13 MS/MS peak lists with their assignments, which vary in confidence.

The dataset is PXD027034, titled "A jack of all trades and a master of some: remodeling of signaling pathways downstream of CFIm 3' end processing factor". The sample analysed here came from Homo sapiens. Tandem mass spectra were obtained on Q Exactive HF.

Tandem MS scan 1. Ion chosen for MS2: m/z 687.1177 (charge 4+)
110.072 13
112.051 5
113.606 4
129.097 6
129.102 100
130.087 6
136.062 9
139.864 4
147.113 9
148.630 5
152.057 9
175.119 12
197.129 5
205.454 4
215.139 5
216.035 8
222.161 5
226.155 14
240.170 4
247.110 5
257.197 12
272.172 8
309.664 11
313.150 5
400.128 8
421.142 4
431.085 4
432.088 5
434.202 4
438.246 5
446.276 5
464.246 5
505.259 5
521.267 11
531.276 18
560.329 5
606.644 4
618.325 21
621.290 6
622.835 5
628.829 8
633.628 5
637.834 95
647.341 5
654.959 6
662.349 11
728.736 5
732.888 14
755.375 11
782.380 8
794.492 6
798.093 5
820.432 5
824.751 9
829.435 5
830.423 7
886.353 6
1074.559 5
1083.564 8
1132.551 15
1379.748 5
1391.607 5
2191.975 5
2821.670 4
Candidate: no peptide assigned
Measured neutral mass: 2744.442 Da

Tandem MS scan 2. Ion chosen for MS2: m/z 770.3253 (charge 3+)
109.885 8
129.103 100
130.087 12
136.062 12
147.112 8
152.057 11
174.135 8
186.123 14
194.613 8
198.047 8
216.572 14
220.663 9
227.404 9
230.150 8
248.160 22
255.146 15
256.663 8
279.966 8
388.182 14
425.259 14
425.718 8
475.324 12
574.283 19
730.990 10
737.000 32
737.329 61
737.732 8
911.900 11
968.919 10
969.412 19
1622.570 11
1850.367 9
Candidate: none found
Measured neutral mass: 2307.954 Da

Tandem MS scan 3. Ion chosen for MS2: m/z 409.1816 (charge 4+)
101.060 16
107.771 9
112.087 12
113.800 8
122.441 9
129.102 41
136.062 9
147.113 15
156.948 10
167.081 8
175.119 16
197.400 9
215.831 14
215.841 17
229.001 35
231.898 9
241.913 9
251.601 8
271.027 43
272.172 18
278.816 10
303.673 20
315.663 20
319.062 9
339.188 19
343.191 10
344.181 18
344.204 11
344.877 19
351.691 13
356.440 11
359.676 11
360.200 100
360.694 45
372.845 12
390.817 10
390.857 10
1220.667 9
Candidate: unknown
Measured neutral mass: 1632.697 Da

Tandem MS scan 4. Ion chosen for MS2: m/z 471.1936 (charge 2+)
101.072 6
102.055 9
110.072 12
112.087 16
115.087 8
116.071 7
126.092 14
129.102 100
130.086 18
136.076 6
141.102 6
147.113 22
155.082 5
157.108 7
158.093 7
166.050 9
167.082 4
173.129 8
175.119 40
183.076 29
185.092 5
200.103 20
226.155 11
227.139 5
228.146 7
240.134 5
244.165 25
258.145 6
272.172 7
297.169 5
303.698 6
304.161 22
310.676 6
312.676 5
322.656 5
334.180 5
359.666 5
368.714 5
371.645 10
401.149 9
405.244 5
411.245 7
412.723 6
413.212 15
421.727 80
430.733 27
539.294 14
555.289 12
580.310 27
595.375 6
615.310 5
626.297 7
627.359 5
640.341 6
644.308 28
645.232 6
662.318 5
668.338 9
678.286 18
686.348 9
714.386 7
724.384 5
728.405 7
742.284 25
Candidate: AQPSM[Oxidation]S[Phospho]PK
Match confidence: low
Alternative assignments: AQPS[Phospho]M[Oxidation]SPK - low
Localization is not certain.
Measured neutral mass: 940.373 Da
Interpreted peaks for the leading candidate:
101.072 6 Q immonium
102.055 9 unassigned
110.072 12 unassigned
112.087 16 unassigned
115.087 8 unassigned
116.071 7 unassigned
126.092 14 unassigned
129.102 100 y1-H2O
130.086 18 y1-NH3
136.076 6 unassigned
141.102 6 unassigned
147.113 22 y1
155.082 5 unassigned
157.108 7 unassigned
158.093 7 unassigned
166.050 9 unassigned
167.082 4 unassigned
173.129 8 unassigned
175.119 40 unassigned
183.076 29 b2-NH3
185.092 5 unassigned
200.103 20 b2
226.155 11 y2-H2O
227.139 5 y2-NH3
228.146 7 unassigned
240.134 5 unassigned
244.165 25 y2
258.145 6 unassigned
272.172 7 unassigned
297.169 5 unassigned
303.698 6 unassigned
304.161 22 unassigned
310.676 6 unassigned
312.676 5 unassigned
322.656 5 y6-H3PO4++
334.180 5 unassigned
359.666 5 unassigned
368.714 5 unassigned
371.645 10 y6++
401.149 9 unassigned
405.244 5 unassigned
411.245 7 unassigned
412.723 6 unassigned
413.212 15 unassigned
421.727 80 unassigned
430.733 27 unassigned
539.294 14 unassigned
555.289 12 unassigned
580.310 27 unassigned
595.375 6 unassigned
615.310 5 unassigned
626.297 7 unassigned
627.359 5 unassigned
640.341 6 unassigned
644.308 28 y6-H3PO4
645.232 6 y5
662.318 5 unassigned
668.338 9 unassigned
678.286 18 y6-CH4SO
686.348 9 unassigned
714.386 7 unassigned
724.384 5 unassigned
728.405 7 unassigned
742.284 25 y6

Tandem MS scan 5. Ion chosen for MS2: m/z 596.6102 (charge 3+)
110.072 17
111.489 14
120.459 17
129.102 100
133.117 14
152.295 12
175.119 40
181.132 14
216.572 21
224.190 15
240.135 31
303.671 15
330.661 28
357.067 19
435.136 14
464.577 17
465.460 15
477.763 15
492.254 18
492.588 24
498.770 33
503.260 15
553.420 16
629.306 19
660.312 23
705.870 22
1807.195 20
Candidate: unassigned
Measured neutral mass: 1786.809 Da

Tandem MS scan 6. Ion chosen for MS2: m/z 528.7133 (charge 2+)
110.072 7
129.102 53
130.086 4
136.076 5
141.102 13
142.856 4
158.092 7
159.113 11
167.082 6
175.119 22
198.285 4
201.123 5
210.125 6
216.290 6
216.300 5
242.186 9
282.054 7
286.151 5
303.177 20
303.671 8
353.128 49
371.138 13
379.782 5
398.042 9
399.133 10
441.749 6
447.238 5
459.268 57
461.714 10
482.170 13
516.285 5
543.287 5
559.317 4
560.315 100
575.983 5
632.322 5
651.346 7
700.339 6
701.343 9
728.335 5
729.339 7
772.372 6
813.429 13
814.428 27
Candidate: no confident match
Measured neutral mass: 1055.412 Da

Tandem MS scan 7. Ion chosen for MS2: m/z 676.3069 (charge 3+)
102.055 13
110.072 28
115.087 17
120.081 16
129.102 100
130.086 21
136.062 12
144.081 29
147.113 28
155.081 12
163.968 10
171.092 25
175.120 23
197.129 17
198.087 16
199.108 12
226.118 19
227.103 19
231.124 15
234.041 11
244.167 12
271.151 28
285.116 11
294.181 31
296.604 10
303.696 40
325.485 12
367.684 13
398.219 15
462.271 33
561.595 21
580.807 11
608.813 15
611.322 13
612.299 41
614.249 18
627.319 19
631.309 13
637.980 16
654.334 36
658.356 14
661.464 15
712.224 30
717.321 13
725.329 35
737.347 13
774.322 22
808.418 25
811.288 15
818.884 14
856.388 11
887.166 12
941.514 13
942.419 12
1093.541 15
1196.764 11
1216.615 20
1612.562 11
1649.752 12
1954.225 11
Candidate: no peptide assigned
Measured neutral mass: 2025.899 Da

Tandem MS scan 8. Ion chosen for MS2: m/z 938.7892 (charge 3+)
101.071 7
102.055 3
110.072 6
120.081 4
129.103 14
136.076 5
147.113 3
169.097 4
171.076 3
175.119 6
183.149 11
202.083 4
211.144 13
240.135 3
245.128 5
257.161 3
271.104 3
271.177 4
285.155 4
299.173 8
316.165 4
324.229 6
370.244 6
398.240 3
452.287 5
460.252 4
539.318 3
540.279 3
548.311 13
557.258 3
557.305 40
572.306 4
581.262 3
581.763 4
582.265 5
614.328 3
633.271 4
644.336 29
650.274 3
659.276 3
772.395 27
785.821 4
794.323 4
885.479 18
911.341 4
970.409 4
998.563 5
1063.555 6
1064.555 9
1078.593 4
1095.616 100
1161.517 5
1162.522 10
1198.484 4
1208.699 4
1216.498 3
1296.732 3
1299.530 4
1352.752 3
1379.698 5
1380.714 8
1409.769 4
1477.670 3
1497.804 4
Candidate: no confident match
Measured neutral mass: 2813.346 Da

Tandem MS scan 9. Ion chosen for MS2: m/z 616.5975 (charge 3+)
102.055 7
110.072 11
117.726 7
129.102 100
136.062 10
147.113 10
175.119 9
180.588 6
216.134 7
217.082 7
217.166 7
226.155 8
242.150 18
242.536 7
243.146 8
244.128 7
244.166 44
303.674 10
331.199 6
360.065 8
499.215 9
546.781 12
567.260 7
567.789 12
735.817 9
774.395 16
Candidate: unassigned
Measured neutral mass: 1846.771 Da

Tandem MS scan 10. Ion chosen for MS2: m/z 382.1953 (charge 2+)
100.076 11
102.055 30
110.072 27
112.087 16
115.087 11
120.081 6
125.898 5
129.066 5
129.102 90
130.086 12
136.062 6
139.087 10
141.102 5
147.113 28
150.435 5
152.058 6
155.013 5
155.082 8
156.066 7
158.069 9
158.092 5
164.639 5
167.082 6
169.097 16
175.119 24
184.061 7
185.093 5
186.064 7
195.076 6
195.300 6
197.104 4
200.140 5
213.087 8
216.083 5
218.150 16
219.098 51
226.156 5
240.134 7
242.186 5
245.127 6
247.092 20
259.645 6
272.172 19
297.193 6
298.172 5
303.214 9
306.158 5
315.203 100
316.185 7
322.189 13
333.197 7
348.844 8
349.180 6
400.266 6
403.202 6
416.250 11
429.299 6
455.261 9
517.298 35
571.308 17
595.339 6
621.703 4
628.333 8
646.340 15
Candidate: no confident match
Measured neutral mass: 762.376 Da

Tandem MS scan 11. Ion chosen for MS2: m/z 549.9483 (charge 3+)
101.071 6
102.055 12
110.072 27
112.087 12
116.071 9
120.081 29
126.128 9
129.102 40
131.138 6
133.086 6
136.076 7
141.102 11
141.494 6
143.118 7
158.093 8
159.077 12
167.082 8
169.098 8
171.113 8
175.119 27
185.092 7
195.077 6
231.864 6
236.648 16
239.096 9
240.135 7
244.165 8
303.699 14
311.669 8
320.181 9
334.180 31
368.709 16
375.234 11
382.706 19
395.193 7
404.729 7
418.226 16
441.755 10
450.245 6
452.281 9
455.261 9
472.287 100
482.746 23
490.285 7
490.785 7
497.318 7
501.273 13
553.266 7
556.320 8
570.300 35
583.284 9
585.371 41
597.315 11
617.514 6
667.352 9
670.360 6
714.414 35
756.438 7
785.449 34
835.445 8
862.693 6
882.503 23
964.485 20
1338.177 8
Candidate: unassigned
Measured neutral mass: 1646.823 Da

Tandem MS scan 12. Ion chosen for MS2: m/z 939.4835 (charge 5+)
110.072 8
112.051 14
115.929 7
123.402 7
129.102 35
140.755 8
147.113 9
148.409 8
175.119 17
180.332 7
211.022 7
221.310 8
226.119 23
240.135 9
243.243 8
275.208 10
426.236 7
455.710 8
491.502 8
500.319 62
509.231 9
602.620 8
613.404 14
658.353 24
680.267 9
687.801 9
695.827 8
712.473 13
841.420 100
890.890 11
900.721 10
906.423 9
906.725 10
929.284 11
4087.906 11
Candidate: no peptide assigned
Measured neutral mass: 4692.381 Da

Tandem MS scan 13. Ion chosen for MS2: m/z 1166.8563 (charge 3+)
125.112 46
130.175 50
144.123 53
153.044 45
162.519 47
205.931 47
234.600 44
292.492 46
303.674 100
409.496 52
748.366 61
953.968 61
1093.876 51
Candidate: no confident match
Measured neutral mass: 3497.547 Da